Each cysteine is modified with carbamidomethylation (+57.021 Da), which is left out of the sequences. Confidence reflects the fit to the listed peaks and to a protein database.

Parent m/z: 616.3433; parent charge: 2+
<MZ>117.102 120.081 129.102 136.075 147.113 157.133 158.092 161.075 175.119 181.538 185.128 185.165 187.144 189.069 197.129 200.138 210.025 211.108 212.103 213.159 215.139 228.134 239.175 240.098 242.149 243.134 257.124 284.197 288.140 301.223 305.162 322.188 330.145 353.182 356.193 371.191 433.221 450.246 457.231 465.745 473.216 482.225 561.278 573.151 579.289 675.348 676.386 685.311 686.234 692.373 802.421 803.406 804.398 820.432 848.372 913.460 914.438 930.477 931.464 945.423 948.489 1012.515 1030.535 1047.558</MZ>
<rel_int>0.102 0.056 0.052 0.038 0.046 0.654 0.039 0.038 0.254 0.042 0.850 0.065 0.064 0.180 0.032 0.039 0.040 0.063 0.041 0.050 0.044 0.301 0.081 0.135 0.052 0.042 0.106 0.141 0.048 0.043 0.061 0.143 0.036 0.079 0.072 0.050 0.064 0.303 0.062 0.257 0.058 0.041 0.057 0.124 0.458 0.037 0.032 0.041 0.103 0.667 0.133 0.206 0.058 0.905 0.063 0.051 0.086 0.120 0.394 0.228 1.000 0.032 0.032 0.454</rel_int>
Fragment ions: y_1 = 175.119; y_2 = 322.188; y_3 = 450.246; y_4 = 579.289; y_5 = 692.373; y_6 = 820.432; y_7 = 948.489; y_8 = 1047.558; b_2 = 185.128; b_3 = 284.197; y_1-NH3 = 158.092; y_2-NH3 = 305.162; y_3-NH3 = 433.221; y_4-H2O = 561.278; y_5-NH3 = 675.348; y_6-H2O = 802.421; y_6-NH3 = 803.406; y_7-H2O = 930.477; y_7-NH3 = 931.464; y_7-H2O 2+ = 465.745; y_8-NH3 = 1030.535; a_2 = 157.133; internal LV-CO = 185.165; internal VQ-CO = 200.138; internal LV = 213.159; internal LE-CO = 215.139; internal VQ = 228.134; internal QL = 242.149; internal LE = 243.134; internal QQ = 257.124; internal QLE-H2O = 353.182; internal VQQ = 356.193; internal QLE = 371.191; F immonium = 120.081
Likeliest peptide: ALVQQLEQFR [near certain]
Modified residues: none | Elemental formula: C55H90N16O16 | Matched intensity: 80% | Backbone bonds with an ion: 8 of 9 | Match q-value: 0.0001 | Protein match: Apolipoprotein A-IV (Apoa4, P06728) | Protein positions: 317-326 | Species: Mus musculus | Measured neutral mass: 1230.672 Da | Order taken from the database: A1-L2

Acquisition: This sample is of Mus musculus origin. Sample conditions: material: liver extracellular matrix scaffold; genotype: wild type (Mfap2+/+ littermate); treatment: carbon tetrachloride (CCl4) injection; time: 8 weeks of CCl4; extract: decellularized insoluble matrix, in-solution digest. Digest: trypsin. Spectra were recorded on LTQ Orbitrap Elite using HCD fragmentation.